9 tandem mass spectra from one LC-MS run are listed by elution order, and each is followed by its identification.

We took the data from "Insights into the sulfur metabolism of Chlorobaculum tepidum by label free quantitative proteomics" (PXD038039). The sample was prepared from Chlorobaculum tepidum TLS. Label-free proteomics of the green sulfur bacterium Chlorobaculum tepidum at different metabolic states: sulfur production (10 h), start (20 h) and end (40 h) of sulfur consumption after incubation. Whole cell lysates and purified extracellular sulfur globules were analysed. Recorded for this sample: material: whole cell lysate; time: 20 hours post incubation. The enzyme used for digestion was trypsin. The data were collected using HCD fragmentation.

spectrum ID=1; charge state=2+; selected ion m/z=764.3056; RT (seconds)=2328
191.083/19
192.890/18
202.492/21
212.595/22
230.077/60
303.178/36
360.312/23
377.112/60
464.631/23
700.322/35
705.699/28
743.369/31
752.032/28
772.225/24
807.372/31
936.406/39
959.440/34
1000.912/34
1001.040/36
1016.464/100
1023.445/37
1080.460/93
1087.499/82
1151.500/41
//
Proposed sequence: DNM[+15.9949]AGSEEEM[+15.9949]VQR (99%)
Explained intensity: 67% | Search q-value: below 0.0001
Annotated peaks: 230.077 = b2 | 303.178 = y2 | 377.112 = b3 | 743.369 = y6-CH4SO | 807.372 = y6 | 936.406 = y7 | 959.440 = y8-CH4SO | 1016.464 = y9-CH4SO | 1023.445 = y8 | 1080.460 = y9 | 1087.499 = y10-CH4SO | 1151.500 = y10

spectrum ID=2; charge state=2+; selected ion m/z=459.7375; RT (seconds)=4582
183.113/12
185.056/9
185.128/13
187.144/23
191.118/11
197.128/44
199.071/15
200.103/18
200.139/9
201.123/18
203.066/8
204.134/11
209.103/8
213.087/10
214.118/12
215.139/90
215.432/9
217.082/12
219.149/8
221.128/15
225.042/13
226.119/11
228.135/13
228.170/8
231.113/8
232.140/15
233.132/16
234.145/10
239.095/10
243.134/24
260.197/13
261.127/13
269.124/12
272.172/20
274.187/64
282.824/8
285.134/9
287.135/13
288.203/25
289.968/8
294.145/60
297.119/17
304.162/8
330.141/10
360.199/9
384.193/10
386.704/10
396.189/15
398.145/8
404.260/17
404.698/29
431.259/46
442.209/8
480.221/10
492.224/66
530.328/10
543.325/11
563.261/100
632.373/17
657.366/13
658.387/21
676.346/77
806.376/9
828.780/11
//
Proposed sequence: EILAGMER (95%)
Explained intensity: 31% | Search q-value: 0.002
Annotated peaks: 215.139 = a2 | 243.134 = b2 | 287.135 = y2-NH3 | 304.162 = y2 | 386.704 = y7-NH3++ | 492.224 = y4 | 563.261 = y5 | 676.346 = y6

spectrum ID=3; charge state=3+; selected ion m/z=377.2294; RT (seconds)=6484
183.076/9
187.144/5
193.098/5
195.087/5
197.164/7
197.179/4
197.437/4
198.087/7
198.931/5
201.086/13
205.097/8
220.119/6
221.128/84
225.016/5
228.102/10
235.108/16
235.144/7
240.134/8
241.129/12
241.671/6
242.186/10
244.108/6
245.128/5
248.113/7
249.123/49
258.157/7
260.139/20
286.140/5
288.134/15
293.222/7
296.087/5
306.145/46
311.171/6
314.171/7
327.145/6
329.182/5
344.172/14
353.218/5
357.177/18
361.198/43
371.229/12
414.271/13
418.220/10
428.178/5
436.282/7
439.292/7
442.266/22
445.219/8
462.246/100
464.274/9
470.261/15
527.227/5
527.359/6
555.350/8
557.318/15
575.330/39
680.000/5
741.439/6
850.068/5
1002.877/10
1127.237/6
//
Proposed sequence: IKEAILTWR (99%)
Explained intensity: 39% | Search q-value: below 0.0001
Annotated peaks: 242.186 = b2 | 311.171 = int. KEA-H2O | 314.171 = int. EAI | 329.182 = int. KEA | 344.172 = y2-NH3 | 353.218 = b3-H2O | 361.198 = y2 | 371.229 = b3 | 414.271 = a4 | 442.266 = b4 | 445.219 = y3-NH3 | 462.246 = y3 | 527.359 = a5 | 555.350 = b5 | 557.318 = y4-H2O | 575.330 = y4 | 741.439 = y6-H2O

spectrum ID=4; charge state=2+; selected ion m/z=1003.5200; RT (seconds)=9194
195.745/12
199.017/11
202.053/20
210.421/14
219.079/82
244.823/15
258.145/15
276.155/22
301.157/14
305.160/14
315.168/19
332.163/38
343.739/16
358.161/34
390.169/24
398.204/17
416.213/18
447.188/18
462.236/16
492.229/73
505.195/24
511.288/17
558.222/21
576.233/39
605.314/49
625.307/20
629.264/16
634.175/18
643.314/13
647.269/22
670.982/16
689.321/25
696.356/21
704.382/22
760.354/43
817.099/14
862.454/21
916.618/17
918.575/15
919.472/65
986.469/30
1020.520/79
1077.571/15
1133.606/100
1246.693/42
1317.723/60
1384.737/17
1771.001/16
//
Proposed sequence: AM[+15.9949]LEDIAILTGGTVISEEK (99%)
Explained intensity: 68% | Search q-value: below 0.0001
Annotated peaks: 219.079 = b2 | 258.145 = y2-H2O | 276.155 = y2 | 315.168 = int. GGTV | 332.163 = b3 | 358.161 = int. LED | 390.169 = int. M[+15.9949]LE | 492.229 = y4 | 505.195 = int. M[+15.9949]LED | 558.222 = b5-H2O | 576.233 = b5 | 605.314 = y5 | 689.321 = b6 | 696.356 = b7-CH4SO | 704.382 = y6 | 760.354 = b7 | 862.454 = y8 | 919.472 = y9 | 1020.520 = y10 | 1133.606 = y11 | 1246.693 = y12 | 1317.723 = y13

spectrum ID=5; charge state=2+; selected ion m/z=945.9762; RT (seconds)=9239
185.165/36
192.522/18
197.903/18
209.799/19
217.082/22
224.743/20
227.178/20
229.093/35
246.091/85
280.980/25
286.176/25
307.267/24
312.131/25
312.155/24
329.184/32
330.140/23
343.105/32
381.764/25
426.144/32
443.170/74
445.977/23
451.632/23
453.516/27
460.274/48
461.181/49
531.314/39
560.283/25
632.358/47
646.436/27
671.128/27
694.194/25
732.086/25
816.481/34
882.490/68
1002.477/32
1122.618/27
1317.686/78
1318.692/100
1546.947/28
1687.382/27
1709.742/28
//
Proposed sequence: MNNTIAESVDLATAIAEK (90%)
Explained intensity: 49% | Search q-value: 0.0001
Annotated peaks: 246.091 = b2 | 286.176 = int. TIA | 312.131 = int. NNT-H2O | 329.184 = y3-H2O | 330.140 = int. NNT | 343.105 = b3-NH3 | 443.170 = b4-H2O | 460.274 = y4 | 461.181 = b4 | 531.314 = y5 | 632.358 = y6 | 816.481 = y8 | 1317.686 = y13 | 1318.692 = y13 M+1

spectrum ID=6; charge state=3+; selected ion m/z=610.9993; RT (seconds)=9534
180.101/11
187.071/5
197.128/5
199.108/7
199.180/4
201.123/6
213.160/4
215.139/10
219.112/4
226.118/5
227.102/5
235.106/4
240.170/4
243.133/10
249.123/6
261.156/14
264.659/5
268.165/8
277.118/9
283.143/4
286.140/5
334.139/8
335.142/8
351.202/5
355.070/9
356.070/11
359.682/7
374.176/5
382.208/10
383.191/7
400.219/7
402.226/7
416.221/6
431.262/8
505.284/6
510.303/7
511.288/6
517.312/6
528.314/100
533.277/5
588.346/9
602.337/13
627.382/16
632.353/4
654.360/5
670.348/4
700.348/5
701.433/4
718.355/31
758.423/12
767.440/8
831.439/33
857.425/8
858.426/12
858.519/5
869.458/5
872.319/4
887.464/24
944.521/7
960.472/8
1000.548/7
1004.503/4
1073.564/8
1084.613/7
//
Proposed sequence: KM[+15.9949]GSIQGLIEMVPGLNK (99%)
Explained intensity: 61% | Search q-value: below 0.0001
Annotated peaks: 197.128 = int. VP | 201.123 = int. SI | 215.139 = int. IE-CO | 243.133 = int. IE | 261.156 = y2 | 264.659 = y5++ | 268.165 = int. PGL | 359.682 = b7++ | 374.176 = int. IEM | 382.208 = int. PGLN | 416.221 = b8++ | 431.262 = y4 | 505.284 = a5 | 511.288 = y5-NH3 | 528.314 = y5 | 533.277 = b5 | 627.382 = y6 | 654.360 = b7-CH4SO | 700.348 = b7-H2O | 718.355 = b7 | 758.423 = y7 | 767.440 = b8-CH4SO | 831.439 = b8 | 869.458 = y8-H2O | 887.464 = y8 | 944.521 = b9 | 1000.548 = y9 | 1073.564 = b10

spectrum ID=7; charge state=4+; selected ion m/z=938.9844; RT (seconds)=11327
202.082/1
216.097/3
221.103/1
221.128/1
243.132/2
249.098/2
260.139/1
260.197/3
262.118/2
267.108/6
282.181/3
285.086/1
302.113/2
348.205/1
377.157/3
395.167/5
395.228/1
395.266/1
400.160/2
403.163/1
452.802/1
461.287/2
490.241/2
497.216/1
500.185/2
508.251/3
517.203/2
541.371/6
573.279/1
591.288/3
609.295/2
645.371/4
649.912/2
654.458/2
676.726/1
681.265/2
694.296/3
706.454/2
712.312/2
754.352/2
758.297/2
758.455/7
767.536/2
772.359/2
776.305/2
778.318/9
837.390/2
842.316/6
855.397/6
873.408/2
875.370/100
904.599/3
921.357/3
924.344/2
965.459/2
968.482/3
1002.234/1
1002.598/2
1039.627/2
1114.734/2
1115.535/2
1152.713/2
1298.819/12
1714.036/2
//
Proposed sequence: EHQLTYTLEGGNSFTFNTWDLPSPLHLLPAIIK (90%)
Explained intensity: 35% | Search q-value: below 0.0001
Annotated peaks: 249.098 = b2-H2O | 260.197 = y2 | 267.108 = b2 | 282.181 = int. LPA | 348.205 = int. PLH | 377.157 = b3-H2O | 395.167 = b3 | 395.228 = int. LPSP | 395.266 = int. LLPA | 403.163 = int. TWD | 452.802 = y8++ | 461.287 = int. PLHL | 490.241 = b4-H2O | 508.251 = b4 | 517.203 = int. NTWD | 541.371 = y5 | 591.288 = b5-H2O | 609.295 = b5 | 645.371 = int. PSPLHL | 649.912 = y12++ | 654.458 = y6 | 706.454 = y13++ | 754.352 = b6-H2O | 767.536 = y7 | 772.359 = b6 | 855.397 = b7-H2O | 873.408 = b7 | 904.599 = y8 | 968.482 = b8-H2O | 1114.734 = y10 | 1115.535 = b9 | 1298.819 = y12

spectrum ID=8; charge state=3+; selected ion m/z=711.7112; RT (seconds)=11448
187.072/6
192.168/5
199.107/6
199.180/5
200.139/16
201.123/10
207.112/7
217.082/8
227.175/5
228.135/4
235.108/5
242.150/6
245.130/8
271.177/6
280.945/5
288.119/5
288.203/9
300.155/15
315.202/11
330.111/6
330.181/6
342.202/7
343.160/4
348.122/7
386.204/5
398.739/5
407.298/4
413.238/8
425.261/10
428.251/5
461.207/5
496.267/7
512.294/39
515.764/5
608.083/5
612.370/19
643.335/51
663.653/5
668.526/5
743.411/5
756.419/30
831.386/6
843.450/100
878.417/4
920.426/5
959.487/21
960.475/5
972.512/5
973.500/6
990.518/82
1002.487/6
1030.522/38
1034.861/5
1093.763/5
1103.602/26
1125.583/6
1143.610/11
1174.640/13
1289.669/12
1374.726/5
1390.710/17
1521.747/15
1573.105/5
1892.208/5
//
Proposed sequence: AKADLLMTDALFSLMSHLR (99%)
Explained intensity: 83% | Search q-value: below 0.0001
Annotated peaks: 187.072 = int. AD | 199.180 = int. LL-CO | 200.139 = b2 | 201.123 = int. SL | 207.112 = int. FS-CO | 217.082 = int. TD | 227.175 = int. LL | 235.108 = int. FS | 245.130 = int. LM | 271.177 = b3 | 288.119 = int. TDA | 288.203 = y2 | 300.155 = int. ADL | 330.111 = int. MTD-H2O | 342.202 = int. DLL | 348.122 = int. MTD | 386.204 = b4 | 413.238 = int. ADLL | 425.261 = y3 | 428.251 = int. KADL | 461.207 = int. LMTD | 512.294 = y4 | 515.764 = b10++ | 612.370 = b6 | 643.335 = y5 | 743.411 = b7 | 756.419 = y6 | 843.450 = y7 | 959.487 = b9 | 972.512 = y8-H2O | 973.500 = y8-NH3 | 990.518 = y8 | 1030.522 = b10 | 1103.602 = y9 | 1143.610 = b11 | 1174.640 = y10 | 1289.669 = y11 | 1390.710 = y12 | 1521.747 = y13

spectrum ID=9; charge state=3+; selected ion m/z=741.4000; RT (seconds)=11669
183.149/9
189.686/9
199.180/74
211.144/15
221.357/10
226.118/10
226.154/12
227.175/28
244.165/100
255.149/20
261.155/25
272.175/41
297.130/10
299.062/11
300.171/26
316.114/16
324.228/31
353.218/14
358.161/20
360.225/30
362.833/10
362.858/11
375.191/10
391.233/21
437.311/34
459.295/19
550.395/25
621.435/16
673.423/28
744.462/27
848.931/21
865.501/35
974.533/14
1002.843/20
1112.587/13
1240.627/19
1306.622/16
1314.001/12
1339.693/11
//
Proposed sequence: LLWLEDLVEHNLDQLFPK (90%)
Explained intensity: 37% | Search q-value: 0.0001
Annotated peaks: 199.180 = a2 | 226.154 = y2-H2O | 227.175 = b2 | 244.165 = y2 | 358.161 = int. LED | 391.233 = y3 | 848.931 = y14++ | 974.533 = y8 | 1240.627 = y10 | 1339.693 = y11